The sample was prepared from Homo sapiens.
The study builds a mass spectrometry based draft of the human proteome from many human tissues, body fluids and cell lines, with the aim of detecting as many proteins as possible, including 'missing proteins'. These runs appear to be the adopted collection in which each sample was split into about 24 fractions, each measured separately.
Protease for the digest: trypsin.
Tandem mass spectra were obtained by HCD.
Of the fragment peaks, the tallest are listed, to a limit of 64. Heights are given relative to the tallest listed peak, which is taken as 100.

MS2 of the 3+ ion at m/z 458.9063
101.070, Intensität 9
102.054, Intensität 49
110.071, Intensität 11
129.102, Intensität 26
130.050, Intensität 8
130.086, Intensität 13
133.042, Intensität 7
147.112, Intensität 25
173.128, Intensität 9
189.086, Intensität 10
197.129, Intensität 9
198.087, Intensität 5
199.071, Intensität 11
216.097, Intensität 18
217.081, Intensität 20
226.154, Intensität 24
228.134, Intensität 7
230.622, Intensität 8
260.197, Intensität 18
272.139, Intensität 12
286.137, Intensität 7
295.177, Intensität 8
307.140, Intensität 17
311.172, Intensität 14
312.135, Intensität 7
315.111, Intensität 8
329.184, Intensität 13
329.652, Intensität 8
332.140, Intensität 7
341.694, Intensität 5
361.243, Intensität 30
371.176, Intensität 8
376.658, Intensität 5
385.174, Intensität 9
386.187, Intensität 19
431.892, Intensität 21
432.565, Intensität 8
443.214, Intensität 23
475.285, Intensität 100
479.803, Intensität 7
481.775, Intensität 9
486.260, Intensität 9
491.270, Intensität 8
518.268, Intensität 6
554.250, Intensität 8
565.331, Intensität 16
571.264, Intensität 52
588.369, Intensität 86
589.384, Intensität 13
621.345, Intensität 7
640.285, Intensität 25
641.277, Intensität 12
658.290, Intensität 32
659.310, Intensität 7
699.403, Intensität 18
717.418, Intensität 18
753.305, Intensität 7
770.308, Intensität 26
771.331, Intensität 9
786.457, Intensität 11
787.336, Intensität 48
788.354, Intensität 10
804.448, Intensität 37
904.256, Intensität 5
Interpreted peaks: y1+ (147.112); y2+ (260.197); y3+ (361.243); y4+ (475.285); y5+ (588.369); y6+ (717.418); y7+ (804.448); b2+ (226.154); b3+ (386.187); b5+ (571.264); b5++ (286.137); b6+ (658.290); b6++ (329.652); b7+ (787.336); y1-H2O+ (129.102); y1-NH3+ (130.086); y6-H2O+ (699.403); y9-H2O++ (486.260); b6-H2O+ (640.285); b6-NH3+ (641.277); b7-NH3+ (770.308); int SE-CO (189.086); int QS-H2O (198.087); int SE-H2O (199.071); int QS (216.097); int SE (217.081); int IN (228.134); int PC(+57.02)G (315.111); imm(Q) (101.070); imm(E) (102.054); imm(C(cam)) (133.042)
ID: KPC(+57.02)GQSEINTLK
How sure: 0.99
Other possibilities: none in contention
PTMs: carbamidomethylation on C3
Chemical formula: C57H99N17O20S
Precursor mass error: -0.2 ppm
Matched intensity: 71%
Order not fixed by the main ion series: K1-P2, G4-Q5